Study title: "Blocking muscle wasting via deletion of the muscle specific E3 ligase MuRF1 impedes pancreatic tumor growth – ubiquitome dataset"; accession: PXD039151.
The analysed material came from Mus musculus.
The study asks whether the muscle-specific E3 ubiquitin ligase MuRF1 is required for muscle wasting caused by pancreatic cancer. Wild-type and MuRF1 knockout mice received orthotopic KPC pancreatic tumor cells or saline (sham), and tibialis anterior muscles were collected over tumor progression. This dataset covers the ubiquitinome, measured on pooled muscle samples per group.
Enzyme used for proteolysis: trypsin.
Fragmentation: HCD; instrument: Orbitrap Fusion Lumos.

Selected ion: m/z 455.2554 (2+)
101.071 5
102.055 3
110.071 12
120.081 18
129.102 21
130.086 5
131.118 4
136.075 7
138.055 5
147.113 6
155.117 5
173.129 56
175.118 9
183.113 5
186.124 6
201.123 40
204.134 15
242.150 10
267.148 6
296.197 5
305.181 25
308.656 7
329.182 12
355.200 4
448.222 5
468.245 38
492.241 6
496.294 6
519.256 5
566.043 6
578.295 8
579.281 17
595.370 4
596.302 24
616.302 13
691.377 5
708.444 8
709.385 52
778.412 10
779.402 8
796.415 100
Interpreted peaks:
mz,ion
101.071,imm(Q)
129.102,y1-H2O
130.086,y1-NH3
136.075,imm(Y)
147.113,y1
173.129,a2
183.113,b2-H2O
186.124,y2-H2O
201.123,b2
204.134,y2
242.150,int. LQ
296.197,b3-H2O
305.181,y3
329.182,int. SLQ
355.200,y6^2
468.245,y4
492.241,int. SLQY
578.295,y5-H2O
579.281,y5-NH3
596.302,y5
691.377,y6-H2O
709.385,y6
778.412,y7-H2O
796.415,y7
Candidate sequences:
1. ISLQYTGK - 0.99
Modified residues: none; Chemical formula: C41H68N10O13; Monoisotopic mass: 908.4967 Da; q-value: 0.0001; Organism: Mus musculus; Precursor neutral mass: 908.496 Da; Residues whose order the peaks leave open: none